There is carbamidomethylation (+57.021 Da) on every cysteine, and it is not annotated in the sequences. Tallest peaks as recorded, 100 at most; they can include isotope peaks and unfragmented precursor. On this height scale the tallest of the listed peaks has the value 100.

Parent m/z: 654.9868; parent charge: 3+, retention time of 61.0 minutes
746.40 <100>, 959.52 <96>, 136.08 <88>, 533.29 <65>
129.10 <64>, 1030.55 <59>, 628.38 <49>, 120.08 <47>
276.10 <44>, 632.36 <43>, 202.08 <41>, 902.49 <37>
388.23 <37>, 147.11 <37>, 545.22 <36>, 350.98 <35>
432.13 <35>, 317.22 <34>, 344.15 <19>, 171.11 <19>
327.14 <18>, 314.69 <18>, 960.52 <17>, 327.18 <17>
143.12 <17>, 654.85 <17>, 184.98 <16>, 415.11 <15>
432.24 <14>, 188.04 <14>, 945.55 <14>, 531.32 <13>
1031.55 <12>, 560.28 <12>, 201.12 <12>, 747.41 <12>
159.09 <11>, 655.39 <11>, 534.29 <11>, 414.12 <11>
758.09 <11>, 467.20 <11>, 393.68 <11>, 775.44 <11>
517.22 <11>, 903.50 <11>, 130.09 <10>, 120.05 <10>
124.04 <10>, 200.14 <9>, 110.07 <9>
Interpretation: SNDDLLAGM[Oxidation]AGGVNVTN[Deamidated]GIK
Assignment confidence: 0.99
Elemental formula: C80H135N23O32S
Theoretical neutral mass: 1961.9364 Da
Intensity explained: 63%
Backbone bonds with an ion: 12 of 19
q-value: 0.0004
Protein match: Cytospin-A (Specc1l, Q2KN98)
Measured neutral mass: 1961.939 Da
Order not shown by the fragments: S1-N2, L6-M9, G12-V13, G18-I19
Peak labels:
  129.10 y1-H2O+
  130.09 y1-NH3+
  143.12 int GI-CO
  147.11 y1+
  171.11 int GI
  201.12 int VT
  202.08 b2+
  276.10 int AGM[Oxidation]
  317.22 y3+
  344.15 int DDL
  414.12 b4-H2O+
  415.11 b4-NH3+
  432.13 b4+
  432.24 y4+
  517.22 a5+
  533.29 y5+
  534.29 y5+ iso1
  545.22 b5+
  632.36 y6+
  746.40 y7+
  747.41 y7+ iso1
  902.49 y9+
  903.50 y9+ iso1
  959.52 y10+
  960.52 y10+ iso1
  1030.55 y11+

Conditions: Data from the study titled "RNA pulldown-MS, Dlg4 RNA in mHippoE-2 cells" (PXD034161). Sample from Mus musculus. Recorded for this sample: strain: mHippoE-2; material: hippocampal cell line lysate; extract: RNA pulldown, streptavidin-agarose, biotin elution. The protein sample was treated with trypsin for digestion. Spectra were acquired on Q Exactive HF.